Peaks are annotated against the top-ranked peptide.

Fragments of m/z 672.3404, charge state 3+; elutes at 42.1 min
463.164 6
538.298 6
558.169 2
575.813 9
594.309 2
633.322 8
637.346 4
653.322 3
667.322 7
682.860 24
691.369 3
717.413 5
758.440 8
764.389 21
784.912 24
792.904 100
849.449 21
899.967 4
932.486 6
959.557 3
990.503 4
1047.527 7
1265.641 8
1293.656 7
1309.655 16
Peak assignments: none
Leading candidate: none found
Neutral mass: 2013.999 Da

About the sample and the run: Organism(s): Arabidopsis thaliana. Experimental condition: strain: Col-0; time: 2.5 weeks growth; medium: soil, 16 hour photoperiod. Proteolysis: trypsin. Spectrometer: Q Exactive.